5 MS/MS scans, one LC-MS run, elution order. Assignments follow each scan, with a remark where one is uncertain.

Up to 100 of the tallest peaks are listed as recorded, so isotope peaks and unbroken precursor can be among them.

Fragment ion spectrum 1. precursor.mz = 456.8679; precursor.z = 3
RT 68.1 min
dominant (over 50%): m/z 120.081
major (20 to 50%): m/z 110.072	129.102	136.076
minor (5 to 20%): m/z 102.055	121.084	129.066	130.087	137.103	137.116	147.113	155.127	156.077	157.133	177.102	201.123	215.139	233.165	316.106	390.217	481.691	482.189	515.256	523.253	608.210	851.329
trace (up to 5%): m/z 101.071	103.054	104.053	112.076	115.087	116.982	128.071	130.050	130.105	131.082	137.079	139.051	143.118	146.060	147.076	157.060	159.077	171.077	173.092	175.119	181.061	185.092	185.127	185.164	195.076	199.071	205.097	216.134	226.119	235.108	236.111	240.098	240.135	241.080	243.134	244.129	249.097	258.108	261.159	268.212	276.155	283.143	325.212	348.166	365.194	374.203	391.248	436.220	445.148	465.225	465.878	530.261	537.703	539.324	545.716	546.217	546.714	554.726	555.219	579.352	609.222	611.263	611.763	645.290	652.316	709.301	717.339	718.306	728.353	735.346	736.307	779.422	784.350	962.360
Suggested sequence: FLQQ(deam)DKYEC(cam)H
Confidence: tentative
Not ruled out: FLQ(deam)QDKYEC(cam)H [tentative]
Too few site-determining ions to place the modification firmly.
Marked peaks (first sequence): {"156.077": "y1", "316.106": "y2", "445.148": "y3", "608.210": "y4", "736.307": "y5", "851.329": "y6", "554.726": "y8(2+)", "611.263": "y9(2+)", "261.159": "b2", "718.306": "y5-H2O", "962.360": "y7-H2O", "481.691": "y7-H2O(2+)", "545.716": "y8-H2O(2+)", "233.165": "a2", "216.134": "internal DK-CO", "244.129": "internal DK", "258.108": "internal QQ(deam)", "101.071": "Q immonium", "102.055": "E immonium", "110.072": "H immonium", "120.081": "F immonium", "136.076": "Y immonium", "121.084": "F immonium iso1", "137.079": "Y immonium iso1", "482.189": "y7-H2O(2+) iso1", "546.217": "y8-H2O(2+) iso1", "546.714": "y8-H2O(2+) iso2", "611.763": "y9(2+) iso1"}

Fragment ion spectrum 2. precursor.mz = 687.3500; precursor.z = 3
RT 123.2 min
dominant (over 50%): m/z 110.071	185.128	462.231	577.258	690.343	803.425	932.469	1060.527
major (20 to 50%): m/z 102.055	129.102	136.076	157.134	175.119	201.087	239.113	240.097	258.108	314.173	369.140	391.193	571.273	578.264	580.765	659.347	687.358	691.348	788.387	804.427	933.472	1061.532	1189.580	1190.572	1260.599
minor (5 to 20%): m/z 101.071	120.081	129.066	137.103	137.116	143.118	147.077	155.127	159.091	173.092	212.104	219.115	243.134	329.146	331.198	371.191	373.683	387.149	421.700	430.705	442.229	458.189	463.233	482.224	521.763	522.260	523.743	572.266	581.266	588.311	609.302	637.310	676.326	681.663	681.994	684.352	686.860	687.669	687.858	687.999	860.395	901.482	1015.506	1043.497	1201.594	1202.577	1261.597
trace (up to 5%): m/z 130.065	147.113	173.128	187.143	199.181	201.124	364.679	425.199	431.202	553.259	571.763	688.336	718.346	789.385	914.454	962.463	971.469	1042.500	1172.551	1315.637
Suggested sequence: (ac)-ERGRKMAEQELLDASER
Confidence: firm
Not ruled out: none in contention
Modified residues: acetylation on the N-terminus
Formula: C83H142N28O31S
Calculated monoisotopic mass: 2059.0117 Da
Cleavages seen: 10 of 16
Marked peaks: {"175.119": "y1", "391.193": "y3", "462.231": "y4", "577.258": "y5", "690.343": "y6", "803.425": "y7", "932.469": "y8", "1060.527": "y9", "1189.580": "y10", "1260.599": "y11", "914.454": "y8-H2O", "1043.497": "y9-NH3", "521.763": "y9-H2O(2+)", "1172.551": "y10-NH3", "681.663": "prec-NH3(3+)", "329.146": "internal AEQ", "369.140": "internal EQE-H2O", "371.191": "internal QEL", "387.149": "internal EQE", "458.189": "internal AEQE", "101.071": "Q immonium", "102.055": "E immonium", "463.233": "y4 iso1", "522.260": "y9-H2O(2+) iso1", "578.264": "y5 iso1", "681.994": "prec-NH3(3+) iso1", "691.348": "y6 iso1", "804.427": "y7 iso1", "933.472": "y8 iso1", "1061.532": "y9 iso1", "1261.597": "y11 iso1"}

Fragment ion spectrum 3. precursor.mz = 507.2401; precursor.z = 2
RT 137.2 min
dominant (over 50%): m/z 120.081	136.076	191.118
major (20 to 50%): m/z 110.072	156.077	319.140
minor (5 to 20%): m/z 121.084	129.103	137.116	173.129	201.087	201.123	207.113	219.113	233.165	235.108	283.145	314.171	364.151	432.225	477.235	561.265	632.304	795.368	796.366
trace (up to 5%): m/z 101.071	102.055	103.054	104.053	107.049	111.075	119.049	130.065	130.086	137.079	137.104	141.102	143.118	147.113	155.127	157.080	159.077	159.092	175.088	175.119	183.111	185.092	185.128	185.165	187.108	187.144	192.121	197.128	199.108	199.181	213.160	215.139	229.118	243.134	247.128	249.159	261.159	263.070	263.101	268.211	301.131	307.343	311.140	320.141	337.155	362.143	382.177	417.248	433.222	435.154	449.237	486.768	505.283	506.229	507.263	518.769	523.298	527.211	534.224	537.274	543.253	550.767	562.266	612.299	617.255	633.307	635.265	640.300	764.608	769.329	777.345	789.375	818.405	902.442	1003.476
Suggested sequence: AFYAELYH
Confidence: firm
Not ruled out: none in contention
Modified residues: none
Formula: C50H64N10O13
Calculated monoisotopic mass: 1012.4654 Da
Cleavages seen: 6 of 7
Marked peaks: {"156.077": "y1", "319.140": "y2", "432.225": "y3", "561.265": "y4", "632.304": "y5", "795.368": "y6", "219.113": "b2", "382.177": "b3", "301.131": "y2-H2O", "543.253": "y4-H2O", "191.118": "a2", "201.087": "internal AE", "207.113": "internal YA-CO", "215.139": "internal EL-CO", "235.108": "internal YA", "243.134": "internal EL", "283.145": "internal FY-CO", "311.140": "internal FY", "314.171": "internal AEL", "364.151": "internal YAE", "477.235": "internal YAEL", "102.055": "E immonium", "110.072": "H immonium", "120.081": "F immonium", "136.076": "Y immonium", "111.075": "H immonium iso1", "121.084": "F immonium iso1", "137.079": "Y immonium iso1", "157.080": "y1 iso1", "192.121": "a2 iso1", "320.141": "y2 iso1", "562.266": "y4 iso1", "633.307": "y5 iso1", "796.366": "y6 iso1"}

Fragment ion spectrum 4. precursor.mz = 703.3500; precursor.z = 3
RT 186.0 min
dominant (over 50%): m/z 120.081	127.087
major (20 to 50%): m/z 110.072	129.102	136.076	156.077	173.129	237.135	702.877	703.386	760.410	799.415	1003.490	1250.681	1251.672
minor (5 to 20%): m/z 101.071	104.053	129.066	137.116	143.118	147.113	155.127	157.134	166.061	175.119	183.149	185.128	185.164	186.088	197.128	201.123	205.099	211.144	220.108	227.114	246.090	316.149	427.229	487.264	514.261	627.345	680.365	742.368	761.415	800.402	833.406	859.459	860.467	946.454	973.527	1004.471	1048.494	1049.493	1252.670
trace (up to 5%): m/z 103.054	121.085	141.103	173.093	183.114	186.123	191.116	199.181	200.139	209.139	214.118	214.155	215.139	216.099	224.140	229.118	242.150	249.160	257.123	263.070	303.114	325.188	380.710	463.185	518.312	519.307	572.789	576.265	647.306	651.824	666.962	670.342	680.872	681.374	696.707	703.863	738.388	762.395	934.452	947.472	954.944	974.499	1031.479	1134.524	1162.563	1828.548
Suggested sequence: VHPLAGQGVNMGFGDISSLAH via the M+1 peak
Confidence: tentative
Not ruled out: VHPLAGQGVN(deam)MGFGDISSLAH [tentative]
The 1 Da shift has two readings: isotope or deamidation.
Marked peaks (first sequence): {"156.077": "y1", "227.114": "y2", "427.229": "y4", "214.118": "y4(2+)", "514.261": "y5", "627.345": "y6", "742.368": "y7", "946.454": "y9", "1003.490": "y10", "1134.524": "y11", "237.135": "b2", "224.140": "b4(2+)", "518.312": "b5", "760.410": "b8", "380.710": "b8(2+)", "973.527": "b10", "487.264": "b10(2+)", "572.789": "b12-NH3(2+)", "209.139": "a2", "242.150": "internal LAG", "257.123": "internal AGQ", "303.114": "internal NMG", "316.149": "internal DIS", "101.071": "Q immonium", "104.053": "M immonium", "110.072": "H immonium", "120.081": "F immonium", "121.085": "F immonium iso1", "761.415": "b8 iso1"}

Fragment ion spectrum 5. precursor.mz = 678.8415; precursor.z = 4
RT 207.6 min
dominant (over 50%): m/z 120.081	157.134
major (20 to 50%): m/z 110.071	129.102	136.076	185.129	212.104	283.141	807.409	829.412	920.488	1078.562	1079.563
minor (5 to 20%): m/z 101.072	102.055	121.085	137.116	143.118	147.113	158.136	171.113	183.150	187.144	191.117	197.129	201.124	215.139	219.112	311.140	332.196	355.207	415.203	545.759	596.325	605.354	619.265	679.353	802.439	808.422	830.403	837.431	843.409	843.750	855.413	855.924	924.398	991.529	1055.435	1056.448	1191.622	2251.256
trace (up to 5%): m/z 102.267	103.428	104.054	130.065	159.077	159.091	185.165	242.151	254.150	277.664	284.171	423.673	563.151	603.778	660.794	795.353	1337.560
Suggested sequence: ALTN(deam)AVAHVDDMPNALSALSDLHAHK
Confidence: tentative
Not ruled out: ALTNAVAHVDDMPN(deam)ALSALSDLHAHK [speculative]
Too few site-determining ions to place the modification firmly.
Marked peaks (first sequence): {"147.113": "y1", "284.171": "y2", "355.207": "y3", "605.354": "y5", "807.409": "y7", "920.488": "y8", "991.529": "y9", "1078.562": "y10", "596.325": "y11(2+)", "843.409": "y24(3+)", "185.129": "b2", "129.102": "y1-H2O", "545.759": "b11-H2O(2+)", "157.134": "a2", "143.118": "internal AV-CO", "159.077": "internal SA", "171.113": "internal AV", "187.144": "internal LT-CO", "197.129": "internal LT-H2O", "201.124": "internal LS", "212.104": "internal PN", "215.139": "internal LT", "242.151": "internal AVA", "283.141": "internal PNA", "104.054": "M immonium", "110.071": "H immonium", "158.136": "a2 iso1", "843.750": "y24(3+) iso1", "1079.563": "y10 iso1"}

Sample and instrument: Species of origin: Homo sapiens. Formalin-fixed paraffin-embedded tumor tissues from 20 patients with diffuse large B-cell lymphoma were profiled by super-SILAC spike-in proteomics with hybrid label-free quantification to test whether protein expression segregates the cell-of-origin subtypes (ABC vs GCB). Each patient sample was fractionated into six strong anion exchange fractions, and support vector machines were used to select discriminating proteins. Frag. method: HCD.